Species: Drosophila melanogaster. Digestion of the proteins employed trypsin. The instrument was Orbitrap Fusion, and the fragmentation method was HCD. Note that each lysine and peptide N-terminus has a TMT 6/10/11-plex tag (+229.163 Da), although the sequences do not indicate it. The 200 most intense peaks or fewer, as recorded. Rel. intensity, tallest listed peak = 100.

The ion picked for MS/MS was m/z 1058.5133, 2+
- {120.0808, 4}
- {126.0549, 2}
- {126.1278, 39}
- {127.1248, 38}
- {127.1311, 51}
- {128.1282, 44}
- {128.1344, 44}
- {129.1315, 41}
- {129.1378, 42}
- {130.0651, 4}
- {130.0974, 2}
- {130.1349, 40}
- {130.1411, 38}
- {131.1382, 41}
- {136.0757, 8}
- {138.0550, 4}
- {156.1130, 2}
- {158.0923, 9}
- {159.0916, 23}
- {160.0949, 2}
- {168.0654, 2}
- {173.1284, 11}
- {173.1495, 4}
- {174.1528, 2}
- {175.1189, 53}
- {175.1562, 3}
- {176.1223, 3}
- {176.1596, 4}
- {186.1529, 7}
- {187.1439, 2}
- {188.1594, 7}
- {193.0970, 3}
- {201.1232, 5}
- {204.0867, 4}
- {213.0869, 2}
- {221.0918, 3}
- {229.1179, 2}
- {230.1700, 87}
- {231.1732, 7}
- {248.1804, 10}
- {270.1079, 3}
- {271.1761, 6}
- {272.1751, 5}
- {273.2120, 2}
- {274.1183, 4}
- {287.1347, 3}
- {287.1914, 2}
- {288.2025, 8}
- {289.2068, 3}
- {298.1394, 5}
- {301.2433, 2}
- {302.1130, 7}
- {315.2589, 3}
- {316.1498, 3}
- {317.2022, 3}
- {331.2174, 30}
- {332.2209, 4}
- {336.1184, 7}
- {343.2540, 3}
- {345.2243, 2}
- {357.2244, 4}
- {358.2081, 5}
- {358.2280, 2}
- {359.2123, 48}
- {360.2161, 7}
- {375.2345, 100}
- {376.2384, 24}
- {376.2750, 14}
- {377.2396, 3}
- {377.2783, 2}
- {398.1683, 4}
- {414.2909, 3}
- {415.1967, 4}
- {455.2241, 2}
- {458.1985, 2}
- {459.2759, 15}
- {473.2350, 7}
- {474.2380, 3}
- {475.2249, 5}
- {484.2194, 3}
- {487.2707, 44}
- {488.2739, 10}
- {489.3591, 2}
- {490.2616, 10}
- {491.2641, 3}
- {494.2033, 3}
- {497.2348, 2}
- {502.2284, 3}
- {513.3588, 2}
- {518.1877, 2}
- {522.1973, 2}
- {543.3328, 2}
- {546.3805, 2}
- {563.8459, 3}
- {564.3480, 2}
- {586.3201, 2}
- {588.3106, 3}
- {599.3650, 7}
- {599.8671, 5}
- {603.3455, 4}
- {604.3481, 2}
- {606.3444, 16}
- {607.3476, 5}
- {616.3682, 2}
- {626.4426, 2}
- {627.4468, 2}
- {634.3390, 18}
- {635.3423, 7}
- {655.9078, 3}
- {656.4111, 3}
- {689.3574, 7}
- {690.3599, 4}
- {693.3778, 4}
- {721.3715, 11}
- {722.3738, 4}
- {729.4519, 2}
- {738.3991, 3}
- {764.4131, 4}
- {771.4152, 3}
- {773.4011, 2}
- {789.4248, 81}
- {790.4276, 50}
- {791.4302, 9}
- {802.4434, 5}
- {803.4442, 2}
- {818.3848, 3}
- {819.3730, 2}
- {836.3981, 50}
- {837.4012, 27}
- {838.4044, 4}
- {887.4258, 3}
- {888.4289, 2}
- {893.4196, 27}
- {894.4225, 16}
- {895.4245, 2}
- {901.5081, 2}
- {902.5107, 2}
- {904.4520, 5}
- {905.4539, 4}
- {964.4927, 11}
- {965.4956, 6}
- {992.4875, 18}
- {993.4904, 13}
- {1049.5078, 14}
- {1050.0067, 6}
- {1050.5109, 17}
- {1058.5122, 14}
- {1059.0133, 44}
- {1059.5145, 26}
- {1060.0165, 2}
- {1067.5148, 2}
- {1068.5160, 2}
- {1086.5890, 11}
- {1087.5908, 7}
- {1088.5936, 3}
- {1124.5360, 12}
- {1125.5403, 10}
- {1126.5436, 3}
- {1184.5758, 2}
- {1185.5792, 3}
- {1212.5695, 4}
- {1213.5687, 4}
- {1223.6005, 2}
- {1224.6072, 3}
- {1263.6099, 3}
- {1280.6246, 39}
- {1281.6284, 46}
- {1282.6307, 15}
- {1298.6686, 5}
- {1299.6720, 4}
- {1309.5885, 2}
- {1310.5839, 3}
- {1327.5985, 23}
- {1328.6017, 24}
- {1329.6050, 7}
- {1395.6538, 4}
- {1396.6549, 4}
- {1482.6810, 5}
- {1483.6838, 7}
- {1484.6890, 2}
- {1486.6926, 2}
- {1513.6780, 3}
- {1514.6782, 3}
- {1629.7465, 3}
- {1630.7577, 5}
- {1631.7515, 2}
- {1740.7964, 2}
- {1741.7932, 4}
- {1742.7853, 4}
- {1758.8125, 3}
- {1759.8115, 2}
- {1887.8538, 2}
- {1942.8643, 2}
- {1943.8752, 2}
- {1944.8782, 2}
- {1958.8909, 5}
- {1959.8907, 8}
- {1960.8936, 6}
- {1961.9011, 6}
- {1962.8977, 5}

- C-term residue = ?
  Residue: arginine (R).

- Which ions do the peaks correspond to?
  175.1189,y1 +R
288.2025,y2 +I
375.2345,y3 +S
490.2616,y4 +D
603.3455,y5 +I
789.4248,y6 +W
904.4520,y7 +D
1067.5148,y8 +Y
1124.5360,y9 +G
1223.6005,y10 +V
1280.6246,y11 +G
1395.6538,y12 +D
1482.6810,y13 +S
1629.7465,y14 +F
359.2123,b1 +E
487.2707,b2 +Q
634.3390,b3 +F
721.3715,b4 +S
836.3981,b5 +D
893.4196,b6 +G
992.4875,b7 +V
1049.5078,b8 +G
1212.5695,b9 +Y
1327.5985,b10 +D
1513.6780,b11 +W
1741.7932,b13 +ID
158.0923,y1-NH3
271.1761,y2-NH3
357.2244,y3-H2O
358.2081,y3-NH3
473.2350,y4-NH3
586.3201,y5-NH3
771.4152,y6-H2O
887.4258,y7-NH3
1263.6099,y11-NH3
1740.7964,y15-NH3
818.3848,b5-H2O
819.3730,b5-NH3
1309.5885,b10-H2O
1310.5839,b10-NH3
331.2174,a1
459.2759,a2
606.3444,a3
693.3778,a4
964.4927,a7
1184.5758,a9
1058.5122,p^2+
173.1284,internal SI-CO
193.0970,internal GY-CO
201.1232,internal SI
221.0918,internal GY
229.1179,internal ID
274.1183,internal DW-CO
298.1394,internal IDS-H2O
302.1130,internal DW
316.1498,internal IDS
336.1184,internal GYD
415.1967,internal DWI
502.2284,internal WIDS
522.1973,internal GYDW
120.0808,immonium F
136.0757,immonium Y
159.0916,immonium W
230.1700,tag ion
126.1278,tag reporter
127.1248,tag reporter
127.1311,tag reporter
128.1282,tag reporter
128.1344,tag reporter
129.1315,tag reporter
129.1378,tag reporter
130.1349,tag reporter
130.1411,tag reporter
131.1382,tag reporter
160.0949,immonium W isotope
176.1223,y1 isotope
231.1732,tag ion isotope
289.2068,y2 isotope
332.2209,a1 isotope
360.2161,b1 isotope
376.2384,y3 isotope
377.2396,y3 2nd isotope
474.2380,y4-NH3 isotope
488.2739,b2 isotope
491.2641,y4 isotope
604.3481,y5 isotope
607.3476,a3 isotope
635.3423,b3 isotope
722.3738,b4 isotope
790.4276,y6 isotope
791.4302,y6 2nd isotope
837.4012,b5 isotope
838.4044,b5 2nd isotope
888.4289,y7-NH3 isotope
894.4225,b6 isotope
895.4245,b6 2nd isotope
905.4539,y7 isotope
965.4956,a7 isotope
993.4904,b7 isotope
1050.5109,b8 isotope
1068.5160,y8 isotope
1125.5403,y9 isotope
1126.5436,y9 2nd isotope
1185.5792,a9 isotope
1213.5687,b9 isotope
1224.6072,y10 isotope
1281.6284,y11 isotope
1282.6307,y11 2nd isotope
1328.6017,b10 isotope
1329.6050,b10 2nd isotope
1396.6549,y12 isotope
1483.6838,y13 isotope
1484.6890,y13 2nd isotope
1514.6782,b11 isotope
1630.7577,y14 isotope
1631.7515,y14 2nd isotope
1742.7853,b13 isotope

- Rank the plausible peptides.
  EQFSDGVGYDWIDSIR (0.99)